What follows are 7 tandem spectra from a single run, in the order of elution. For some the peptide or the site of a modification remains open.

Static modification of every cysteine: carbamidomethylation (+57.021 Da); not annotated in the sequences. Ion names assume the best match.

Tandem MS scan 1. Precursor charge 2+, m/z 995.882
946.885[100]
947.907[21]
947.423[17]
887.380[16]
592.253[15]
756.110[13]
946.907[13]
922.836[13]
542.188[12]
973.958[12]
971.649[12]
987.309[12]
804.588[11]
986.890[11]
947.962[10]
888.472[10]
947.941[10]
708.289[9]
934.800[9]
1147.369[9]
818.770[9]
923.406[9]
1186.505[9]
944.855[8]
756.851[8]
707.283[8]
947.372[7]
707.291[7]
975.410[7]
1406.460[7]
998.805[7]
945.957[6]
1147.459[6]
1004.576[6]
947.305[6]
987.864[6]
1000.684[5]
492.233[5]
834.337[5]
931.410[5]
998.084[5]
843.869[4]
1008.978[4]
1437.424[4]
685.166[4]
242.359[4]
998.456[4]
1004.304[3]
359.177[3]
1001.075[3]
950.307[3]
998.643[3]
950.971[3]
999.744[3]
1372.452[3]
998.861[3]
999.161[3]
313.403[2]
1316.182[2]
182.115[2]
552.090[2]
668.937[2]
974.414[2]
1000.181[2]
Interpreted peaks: y5 (592.253); y6 (707.283); b16^2 (922.836); b8 (931.410); parent-H3PO4^2 (946.885); parent-H2O^2 (986.890); y10 (1147.369); b11-H3PO4 (1186.505)
Likeliest peptide: RSDVQEESEGS(ph)DTDDNK [85%]
Matched intensity: 31%
Backbone bonds with an ion: 5 of 16
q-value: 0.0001
Organism: Homo sapiens
Order not shown by the fragments: R1-E7, E9-S11, T13-N16

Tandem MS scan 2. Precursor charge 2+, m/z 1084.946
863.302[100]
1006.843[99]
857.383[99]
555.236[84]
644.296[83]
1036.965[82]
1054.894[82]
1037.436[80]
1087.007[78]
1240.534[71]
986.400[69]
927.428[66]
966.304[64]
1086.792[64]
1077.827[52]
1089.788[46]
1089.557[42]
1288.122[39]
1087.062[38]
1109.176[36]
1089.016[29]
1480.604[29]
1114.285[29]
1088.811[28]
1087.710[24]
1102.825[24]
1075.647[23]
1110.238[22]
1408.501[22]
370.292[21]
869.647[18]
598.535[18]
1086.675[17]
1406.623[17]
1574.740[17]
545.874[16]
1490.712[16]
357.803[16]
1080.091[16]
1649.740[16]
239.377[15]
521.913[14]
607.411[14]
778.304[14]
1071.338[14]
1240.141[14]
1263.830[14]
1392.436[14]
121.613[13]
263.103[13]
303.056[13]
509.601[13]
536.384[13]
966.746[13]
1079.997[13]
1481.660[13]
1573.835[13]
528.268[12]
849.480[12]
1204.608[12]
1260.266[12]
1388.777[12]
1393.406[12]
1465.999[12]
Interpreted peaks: b6 (644.296); b9 (927.428); b12 (1240.534); b14-H2O (1406.623)
Likeliest peptide: SRSEPSPDAPESPSSCSPS(ph)K [35%] or SRSEPSPDAPESPSSCS(ph)PSK [15%] or SRSEPSPDAPESPS(ph)SCSPSK [5%] or SRSEPSPDAPESPSS(ph)CSPSK [5%]

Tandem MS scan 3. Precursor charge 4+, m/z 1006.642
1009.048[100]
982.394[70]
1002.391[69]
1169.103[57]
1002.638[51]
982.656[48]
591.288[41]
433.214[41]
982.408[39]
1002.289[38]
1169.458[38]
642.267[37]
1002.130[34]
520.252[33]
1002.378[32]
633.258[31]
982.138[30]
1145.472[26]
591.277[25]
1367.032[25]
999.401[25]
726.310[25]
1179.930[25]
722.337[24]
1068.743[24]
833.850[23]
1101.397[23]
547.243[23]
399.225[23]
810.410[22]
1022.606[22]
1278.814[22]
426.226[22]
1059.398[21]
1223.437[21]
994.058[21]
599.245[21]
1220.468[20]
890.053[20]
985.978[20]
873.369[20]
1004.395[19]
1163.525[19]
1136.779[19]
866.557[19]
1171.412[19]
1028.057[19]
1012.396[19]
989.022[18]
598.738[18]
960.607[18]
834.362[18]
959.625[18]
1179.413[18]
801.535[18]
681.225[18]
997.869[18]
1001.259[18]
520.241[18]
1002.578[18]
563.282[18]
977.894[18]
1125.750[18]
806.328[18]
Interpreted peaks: y4 (433.214); y5 (520.252); y6 (591.288); b13-H2O^2 (633.258); b13^2 (642.267); y7 (722.337); b15^2 (726.310); b17^2 (833.850); b18-H2O^2 (873.369); parent-H3PO4^4 (982.138); parent-H3PO4^4 iso1 (982.394); parent-H2O^4 (1002.130); parent-NH3^4 (1002.378); b31^3 (1101.397); y21^2 (1179.413)
Likeliest peptide: HNSDAHSTTSSASPAQSPCY(ph)SNQSDDGSDTEMASGSNR [30%] or HNSDAHSTTSSASPAQSPCYSNQSDDGSDT(ph)EMASGSNR [20%] or HNSDAHSTTSSASPAQSPCYSNQSDDGS(ph)DTEMASGSNR [5%]

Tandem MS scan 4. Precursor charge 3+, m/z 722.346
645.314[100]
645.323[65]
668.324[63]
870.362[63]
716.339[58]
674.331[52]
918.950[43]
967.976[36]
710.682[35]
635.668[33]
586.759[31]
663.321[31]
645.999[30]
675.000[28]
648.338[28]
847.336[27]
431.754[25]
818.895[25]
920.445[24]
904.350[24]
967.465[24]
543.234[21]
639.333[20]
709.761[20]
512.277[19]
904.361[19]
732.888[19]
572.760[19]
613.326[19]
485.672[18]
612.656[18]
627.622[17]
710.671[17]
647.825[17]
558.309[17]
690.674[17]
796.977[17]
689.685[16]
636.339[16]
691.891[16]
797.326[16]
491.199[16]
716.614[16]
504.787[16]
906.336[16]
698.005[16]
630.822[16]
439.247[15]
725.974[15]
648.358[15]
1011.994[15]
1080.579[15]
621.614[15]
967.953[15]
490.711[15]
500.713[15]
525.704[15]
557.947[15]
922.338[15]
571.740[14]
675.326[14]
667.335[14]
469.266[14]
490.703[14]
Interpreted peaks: b9-H2O^2 (439.247); y9-H2O^2 (490.711); y9-NH3^2 (491.199); b10^2 (512.277); y10^2 (543.234); y11^2 (571.740); b13-H2O^2 (639.333); y18^3 (645.314); b13^2 (648.338); b7-NH3 (668.324); y19^3 (674.331); parent-H3PO4^3 (689.685); parent-H2O^3 (716.339); y15^2 (818.895); y8 (870.362); y17^2 (918.950); y18^2 (967.465); b11 (1080.579)
Likeliest peptide: GSSPSIRPIQGSQGSSS(ph)PVEK [55%] or GSSPSIRPIQGSQGSS(ph)SPVEK [25%] or GSSPSIRPIQGSQGS(ph)SSPVEK [10%]
Organism: Homo sapiens

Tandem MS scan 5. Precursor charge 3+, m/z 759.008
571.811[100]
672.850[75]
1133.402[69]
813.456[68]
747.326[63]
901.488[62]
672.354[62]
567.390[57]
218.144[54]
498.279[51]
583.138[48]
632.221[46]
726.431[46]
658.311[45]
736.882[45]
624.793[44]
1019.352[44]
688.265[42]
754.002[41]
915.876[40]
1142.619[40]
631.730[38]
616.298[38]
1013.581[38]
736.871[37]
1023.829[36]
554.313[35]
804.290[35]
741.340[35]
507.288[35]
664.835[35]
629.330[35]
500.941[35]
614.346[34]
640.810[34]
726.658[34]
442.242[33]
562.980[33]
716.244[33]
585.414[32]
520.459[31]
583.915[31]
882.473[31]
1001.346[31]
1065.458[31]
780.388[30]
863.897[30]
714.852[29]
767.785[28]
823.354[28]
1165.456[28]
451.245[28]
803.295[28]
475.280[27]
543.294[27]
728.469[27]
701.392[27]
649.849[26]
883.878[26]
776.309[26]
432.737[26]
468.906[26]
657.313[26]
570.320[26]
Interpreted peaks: b9-NH3^2 (442.242); b10-H2O^2 (498.279); b10^2 (507.288); b11^2 (571.811); y11^2 (631.730); b13^2 (672.354); b13^2 iso1 (672.850); y12^2 (688.265); y6 (716.244); b7 (726.431); b14^2 (736.871); b15^2 (780.388); y7 (803.295); b8 (813.456); b9-H2O (882.473); y9-H2O (1001.346); b10 (1013.581); y9 (1019.352); y10 (1133.402); b11 (1142.619)
Likeliest peptide: RASQGLLSSIENSESDSS(ph)EAK [50%] or RASQGLLSSIENSESDS(ph)SEAK [35%] or RASQGLLSSIENSES(ph)DSSEAK [5%]
Organism: Homo sapiens

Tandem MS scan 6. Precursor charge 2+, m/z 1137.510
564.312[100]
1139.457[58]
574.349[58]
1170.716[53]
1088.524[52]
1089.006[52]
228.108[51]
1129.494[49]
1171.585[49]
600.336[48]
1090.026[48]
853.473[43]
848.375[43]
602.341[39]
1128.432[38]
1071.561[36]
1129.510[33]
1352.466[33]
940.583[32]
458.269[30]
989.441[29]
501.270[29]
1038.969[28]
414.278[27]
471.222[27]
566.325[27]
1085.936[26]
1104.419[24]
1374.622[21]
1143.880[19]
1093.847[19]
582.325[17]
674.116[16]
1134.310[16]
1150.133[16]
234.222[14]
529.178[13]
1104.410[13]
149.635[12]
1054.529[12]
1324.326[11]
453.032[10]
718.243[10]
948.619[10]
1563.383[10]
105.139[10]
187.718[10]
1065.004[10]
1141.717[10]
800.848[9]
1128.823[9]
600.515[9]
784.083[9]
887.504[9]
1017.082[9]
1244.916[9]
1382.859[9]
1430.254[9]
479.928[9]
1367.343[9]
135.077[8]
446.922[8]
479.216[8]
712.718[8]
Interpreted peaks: y4 (458.269); b6 (501.270); b7-H2O (582.325); b7 (600.336); y8-H3PO4 (848.375); b10 (853.473); parent-H3PO4^2 (1088.524); y10 (1104.410)
Likeliest peptide: GAASTLVPGVSETSAS(ph)PGS(ph)PSVR [75%] or GAASTLVPGVSETS(ph)AS(ph)PGSPSVR [5%]

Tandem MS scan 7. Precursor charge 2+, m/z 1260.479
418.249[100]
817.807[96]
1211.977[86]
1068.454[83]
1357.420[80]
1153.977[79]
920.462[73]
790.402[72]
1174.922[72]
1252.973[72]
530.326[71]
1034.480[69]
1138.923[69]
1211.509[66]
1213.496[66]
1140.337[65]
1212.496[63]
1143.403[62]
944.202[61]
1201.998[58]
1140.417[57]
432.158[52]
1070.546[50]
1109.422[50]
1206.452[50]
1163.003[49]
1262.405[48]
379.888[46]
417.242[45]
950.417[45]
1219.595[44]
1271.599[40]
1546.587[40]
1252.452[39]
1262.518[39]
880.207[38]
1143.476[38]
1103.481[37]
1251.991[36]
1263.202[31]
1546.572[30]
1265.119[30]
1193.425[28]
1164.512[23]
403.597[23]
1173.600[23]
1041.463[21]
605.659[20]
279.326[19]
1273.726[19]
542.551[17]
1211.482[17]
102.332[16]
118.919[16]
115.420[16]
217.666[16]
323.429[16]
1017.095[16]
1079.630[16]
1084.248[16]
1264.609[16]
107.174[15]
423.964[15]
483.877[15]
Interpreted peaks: y3 (417.242); y4 (530.326); y6 (790.402); y8 (1034.480); parent-H3PO4^2 (1211.482); b12 (1357.420); y12 (1546.587)
Likeliest peptide: T(ph)AAGEYDSVSES(ph)EDEEMLEIR [30%] or TAAGEYDS(ph)VSES(ph)EDEEMLEIR [15%] or TAAGEY(ph)DSVSES(ph)EDEEMLEIR [15%] or T(ph)AAGEYDSVS(ph)ESEDEEMLEIR [10%]

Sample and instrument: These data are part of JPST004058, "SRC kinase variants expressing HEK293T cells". The specimen is from Homo sapiens. The digestion used trypsin.